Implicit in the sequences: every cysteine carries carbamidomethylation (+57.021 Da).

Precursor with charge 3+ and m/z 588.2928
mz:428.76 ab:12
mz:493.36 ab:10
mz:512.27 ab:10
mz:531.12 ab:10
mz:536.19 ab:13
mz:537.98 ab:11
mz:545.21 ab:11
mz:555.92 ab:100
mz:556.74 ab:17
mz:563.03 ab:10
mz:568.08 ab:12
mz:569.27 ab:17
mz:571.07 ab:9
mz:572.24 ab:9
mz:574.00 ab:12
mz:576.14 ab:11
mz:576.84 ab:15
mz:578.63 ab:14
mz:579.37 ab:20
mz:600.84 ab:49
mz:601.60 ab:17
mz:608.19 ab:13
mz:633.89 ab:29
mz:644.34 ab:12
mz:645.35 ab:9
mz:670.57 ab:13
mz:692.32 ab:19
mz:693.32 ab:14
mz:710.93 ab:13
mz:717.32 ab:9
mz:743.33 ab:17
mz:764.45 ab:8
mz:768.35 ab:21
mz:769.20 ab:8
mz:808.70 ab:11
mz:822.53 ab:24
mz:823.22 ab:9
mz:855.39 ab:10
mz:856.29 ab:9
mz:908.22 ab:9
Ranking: {"TDNYIN[Deamidated]GEYFATIIK": "20%", "TDN[Deamidated]YINGEYFATIIK": "15%"}
These differ only in where the modification sits.
Fragment annotation (first sequence): 536.19 b(9)(2+), 545.21 y(5), 600.84 b(10)-H2O(2+), 692.32 y(6), 855.39 y(7), 908.22 b(8)

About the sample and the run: The peptides result from digestion with trypsin. Fragmentation type: CID. Low-resolution MS/MS; allow 0.5 m/z on fragment masses.